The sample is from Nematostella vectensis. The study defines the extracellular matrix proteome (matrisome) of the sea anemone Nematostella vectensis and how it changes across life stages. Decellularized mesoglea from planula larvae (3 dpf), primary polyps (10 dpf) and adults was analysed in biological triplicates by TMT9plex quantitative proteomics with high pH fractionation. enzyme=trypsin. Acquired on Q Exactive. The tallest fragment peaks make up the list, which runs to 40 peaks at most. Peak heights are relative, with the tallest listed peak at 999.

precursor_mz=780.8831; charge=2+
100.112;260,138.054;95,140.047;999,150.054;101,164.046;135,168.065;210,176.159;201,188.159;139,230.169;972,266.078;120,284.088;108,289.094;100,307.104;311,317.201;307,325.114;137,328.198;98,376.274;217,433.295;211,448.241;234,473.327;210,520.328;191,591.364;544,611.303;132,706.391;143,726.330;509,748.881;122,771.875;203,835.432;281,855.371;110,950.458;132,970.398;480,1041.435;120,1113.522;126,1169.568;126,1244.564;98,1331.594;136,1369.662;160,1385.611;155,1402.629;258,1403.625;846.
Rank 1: [+229.1629]-SMYDEDASGK[+229.1629]
Certainty: high
Chemical formula: C60[13C]8H107N13[15N]2O24S | Theoretical neutral mass: 1559.7543 Da | Precursor mass error: -1.7 ppm | Bond coverage: 9 of 9 | Protein match: Uncharacterized protein (NEMVEDRAFT_v1g243450, A7S7W7) | Residues: 559-568 | Species: Nematostella vectensis | Observed mass: 1559.752 Da | Stretches of unproven order: none
Matched peaks: 376.274 (y1), 433.295 (y2), 520.328 (y3), 591.364 (y4), 706.391 (y5), 835.432 (y6), 950.458 (y7), 1113.522 (y8), 1244.564 (y9), 317.201 (b1), 448.241 (b2), 611.303 (b3), 726.330 (b4), 855.371 (b5), 970.398 (b6), 1041.435 (b7), 771.875 (precursor-18^2+), 230.169 (tag ion)